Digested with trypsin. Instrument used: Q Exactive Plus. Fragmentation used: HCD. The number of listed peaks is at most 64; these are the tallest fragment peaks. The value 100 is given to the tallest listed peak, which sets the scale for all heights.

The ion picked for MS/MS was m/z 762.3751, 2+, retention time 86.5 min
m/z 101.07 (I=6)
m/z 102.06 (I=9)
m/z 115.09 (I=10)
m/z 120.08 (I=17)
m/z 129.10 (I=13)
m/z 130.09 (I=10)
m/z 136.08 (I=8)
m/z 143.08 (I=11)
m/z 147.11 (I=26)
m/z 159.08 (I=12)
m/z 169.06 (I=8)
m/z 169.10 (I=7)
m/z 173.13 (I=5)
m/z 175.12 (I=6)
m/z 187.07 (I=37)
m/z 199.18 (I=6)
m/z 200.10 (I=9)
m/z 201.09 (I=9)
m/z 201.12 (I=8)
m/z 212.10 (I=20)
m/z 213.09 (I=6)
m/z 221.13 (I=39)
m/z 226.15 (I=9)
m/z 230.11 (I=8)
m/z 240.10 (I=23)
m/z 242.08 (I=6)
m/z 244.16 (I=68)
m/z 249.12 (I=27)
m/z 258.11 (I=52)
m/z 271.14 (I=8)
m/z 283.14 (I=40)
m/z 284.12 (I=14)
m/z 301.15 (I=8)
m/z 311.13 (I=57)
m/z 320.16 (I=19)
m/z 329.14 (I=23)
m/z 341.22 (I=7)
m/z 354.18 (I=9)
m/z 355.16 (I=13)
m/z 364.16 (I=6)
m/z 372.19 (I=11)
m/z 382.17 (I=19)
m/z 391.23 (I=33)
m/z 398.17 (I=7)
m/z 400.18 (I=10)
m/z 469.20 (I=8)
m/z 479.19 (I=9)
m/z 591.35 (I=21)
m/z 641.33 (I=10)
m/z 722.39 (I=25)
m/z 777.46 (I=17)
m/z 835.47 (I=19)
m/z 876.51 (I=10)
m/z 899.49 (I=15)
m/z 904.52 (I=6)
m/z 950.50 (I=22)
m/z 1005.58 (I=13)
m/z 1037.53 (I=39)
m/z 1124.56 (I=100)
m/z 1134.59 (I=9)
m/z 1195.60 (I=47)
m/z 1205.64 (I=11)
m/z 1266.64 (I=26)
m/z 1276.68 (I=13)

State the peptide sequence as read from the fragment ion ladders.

With a charge of 2+, the precursor at m/z 762.3751 amounts to 1522.736 Da as a neutral molecule.

Stepping through the y ions from the C-terminus, beginning from water plus a proton (19.018):
y1 147.11: +128.09 = K
y2 244.16: +97.05 = P
y3 391.23: +147.07 = F
y5 591.35: +200.12 = a gap, perhaps L/I + S, or T + V
y6 722.39: +131.04 = M
y7 835.47: +113.08 = L/I
y8 950.50: +115.03 = D
y9 1037.53: +87.03 = S
y10 1124.56: +87.03 = S
y11 1195.60: +71.04 = A
y12 1266.64: +71.04 = A
The last y ion falls 257.10 short of MH+, which corresponds to a gap, perhaps A + W, or C(+57.02) + P, or E + Q

b-ion series, N-terminus onward, starting at 1.007 (a proton):
b(n) 187.07: +186.06 = a gap, perhaps W, or A + D, or E + G
b(n) 258.11: +71.04 = A
b(n) 329.14: +71.03 = A
b(n) 400.18: +71.04 = A

Together the steps give <186.06>AAASSDLM<200.12>FPK, with each open stretch written as its mass. Leu and Ile weigh the same, so both are written L.

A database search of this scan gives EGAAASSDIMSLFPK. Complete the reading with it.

186.06 Da is EG, whose residues add up to 186.064.
200.12 Da is SL, whose residues add up to 200.116.
Peptide mass: 1522.734 Da (calculated).

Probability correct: 99%
Fragment assignments: y10 1124.56 | y2 244.16 | b4-H2O 311.13 | b3 258.11 | y11 1195.60 | y9 1037.53 | b2 187.07 | y3 391.23 | y1 147.11 | y12 1266.64 | y6 722.39 | b4 329.14 | b3-H2O 240.10 | y8 950.50 | y5 591.35 | y7 835.47 | b5-H2O 382.17 | immonium F 120.08 | y1-H2O 129.10 | a2 159.08 | internal-AA 143.08 | a5 372.19 | internal-AA-CO 115.09 | y1-NH3 130.09 | b5 400.18 | a1 102.06 | internal-GAA 200.10 | y2-H2O 226.15 | internal-GAAA 271.14 | b2-H2O 169.06 | a3 230.11 | a4 301.15 | internal-SL 201.12 | b6-H2O 469.20 | internal-SL-CO 173.13
Likely also present: TFAAEEVSSMVLIK (2+, m/z 762.90): b2 249.12 | b3 320.16 | y8 876.51 | y11 1205.64 | y12 1276.68